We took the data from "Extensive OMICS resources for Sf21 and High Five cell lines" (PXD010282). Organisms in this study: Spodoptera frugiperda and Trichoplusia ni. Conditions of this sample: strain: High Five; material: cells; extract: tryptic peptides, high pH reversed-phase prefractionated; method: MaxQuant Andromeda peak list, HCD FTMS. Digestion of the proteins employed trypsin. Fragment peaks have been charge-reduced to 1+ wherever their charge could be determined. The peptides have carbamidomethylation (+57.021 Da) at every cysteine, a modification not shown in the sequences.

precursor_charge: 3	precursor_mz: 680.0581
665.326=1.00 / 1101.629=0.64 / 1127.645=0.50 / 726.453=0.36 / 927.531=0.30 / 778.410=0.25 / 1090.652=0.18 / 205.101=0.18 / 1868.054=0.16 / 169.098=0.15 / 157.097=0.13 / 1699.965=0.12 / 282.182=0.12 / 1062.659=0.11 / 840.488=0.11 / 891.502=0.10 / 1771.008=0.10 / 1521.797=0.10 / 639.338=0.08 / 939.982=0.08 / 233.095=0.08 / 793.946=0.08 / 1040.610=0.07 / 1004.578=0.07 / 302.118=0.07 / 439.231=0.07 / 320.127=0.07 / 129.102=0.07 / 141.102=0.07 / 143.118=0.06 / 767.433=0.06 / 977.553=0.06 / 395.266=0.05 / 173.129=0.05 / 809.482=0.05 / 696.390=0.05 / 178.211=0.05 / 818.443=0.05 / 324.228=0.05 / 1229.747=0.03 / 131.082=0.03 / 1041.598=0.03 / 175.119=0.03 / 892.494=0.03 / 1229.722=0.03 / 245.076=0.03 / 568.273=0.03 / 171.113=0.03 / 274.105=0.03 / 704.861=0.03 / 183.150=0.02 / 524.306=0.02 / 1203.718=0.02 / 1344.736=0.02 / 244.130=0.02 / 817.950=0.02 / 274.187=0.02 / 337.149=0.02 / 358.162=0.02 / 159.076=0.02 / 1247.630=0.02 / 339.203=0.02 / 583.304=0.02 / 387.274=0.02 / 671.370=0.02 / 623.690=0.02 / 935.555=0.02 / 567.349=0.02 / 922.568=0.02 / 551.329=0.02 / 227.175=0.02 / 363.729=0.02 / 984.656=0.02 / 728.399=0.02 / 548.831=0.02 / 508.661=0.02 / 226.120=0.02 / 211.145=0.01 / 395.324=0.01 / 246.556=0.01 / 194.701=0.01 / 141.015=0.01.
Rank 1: VAPAILEDKPLIIPEYTR (secure)
Theoretical neutral mass: 2037.1510 Da
Error: +0.7 ppm
Bonds covered: 13 of 17
From protein: PHD finger protein 14 isoform X1 (LOC113500783, A0A7E5WAL0)
Position in protein: 492-509
Assignments:
int AP-CO: 141.102
a(2): 143.118
int AP: 169.098
b(2): 171.113
y(1): 175.119
int PL-CO: 183.150
int PL: 211.145
int IL: 227.175
int DK: 244.130
int ED: 245.076
int PAI: 282.182
int PLI: 324.228
b(4): 339.203
int LED: 358.162
int PAIL: 395.266
y(3): 439.231
int PAILE: 524.306
y(4): 568.273
int PAILED: 639.338
y(5): 665.326
y(12)-H2O++: 728.399
y(6): 778.410
y(13)++: 793.946
y(7): 891.502
y(8): 1004.578
y(9): 1101.629
y(10): 1229.722
y(14): 1699.965
y(15): 1771.008
y(16): 1868.054